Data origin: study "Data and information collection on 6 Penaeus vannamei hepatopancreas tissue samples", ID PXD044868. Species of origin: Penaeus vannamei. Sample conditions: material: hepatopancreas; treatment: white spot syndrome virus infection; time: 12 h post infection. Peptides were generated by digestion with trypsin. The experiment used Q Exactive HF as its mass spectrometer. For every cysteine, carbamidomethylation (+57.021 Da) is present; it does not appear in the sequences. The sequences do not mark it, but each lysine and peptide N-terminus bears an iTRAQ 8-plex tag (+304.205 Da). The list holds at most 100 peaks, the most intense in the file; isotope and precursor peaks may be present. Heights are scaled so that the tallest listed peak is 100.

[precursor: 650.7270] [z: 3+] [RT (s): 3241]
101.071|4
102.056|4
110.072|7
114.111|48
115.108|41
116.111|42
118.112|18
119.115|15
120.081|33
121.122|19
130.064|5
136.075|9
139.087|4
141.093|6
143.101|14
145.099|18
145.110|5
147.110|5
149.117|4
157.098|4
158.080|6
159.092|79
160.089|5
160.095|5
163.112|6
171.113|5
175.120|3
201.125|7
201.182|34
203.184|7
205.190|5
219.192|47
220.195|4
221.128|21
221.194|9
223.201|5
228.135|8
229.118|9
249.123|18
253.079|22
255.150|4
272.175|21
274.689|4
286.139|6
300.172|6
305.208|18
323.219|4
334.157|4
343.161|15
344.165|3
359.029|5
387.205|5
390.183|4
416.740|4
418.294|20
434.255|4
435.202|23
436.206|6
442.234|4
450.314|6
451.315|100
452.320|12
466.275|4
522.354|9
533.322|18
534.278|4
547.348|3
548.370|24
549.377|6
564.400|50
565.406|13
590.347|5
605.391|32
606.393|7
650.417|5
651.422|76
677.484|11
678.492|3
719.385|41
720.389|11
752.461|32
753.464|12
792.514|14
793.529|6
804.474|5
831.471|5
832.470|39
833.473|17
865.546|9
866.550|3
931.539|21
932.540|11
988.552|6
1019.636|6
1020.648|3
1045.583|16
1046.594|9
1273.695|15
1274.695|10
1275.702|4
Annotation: 102.056 E immonium, 114.111 tag reporter, 115.108 tag reporter, 116.111 tag reporter, 118.112 tag reporter, 119.115 tag reporter, 121.122 tag reporter, 228.135 int GGL, 286.139 int GLD, 343.161 int GGLD, 344.165 int GGLD isotope, 418.294 b1, 451.315 y1, 452.320 y1 isotope, 533.322 b2, 564.400 y2, 565.406 y2 isotope, 590.347 b3, 677.484 y3, 678.492 y3 isotope, 719.385 b4, 720.389 b4 isotope, 792.514 y4, 804.474 a5, 832.470 b5, 833.473 b5 isotope, 931.539 b6, 932.540 b6 isotope, 988.552 b7, 1019.636 y7, 1020.648 y7 isotope, 1045.583 b8, 1046.594 b8 isotope, 1273.695 b10, 1274.695 b10 isotope, 1275.702 b10 2nd isotope
Proposed peptide: IDGELVGGLDILK 0.99
Elemental formula: C74[13C]14H152N20[15N]2O26; Mass error: -3.4 ppm; Intensity explained: 47%; Cleavages seen: 12 of 12; Protein match: Glutaredoxin-3 (C7M84_002948, A0A3R7P8B4); Protein positions: 353-365; Peptide ends: one end was not made by the enzyme; Order not shown by the fragments: none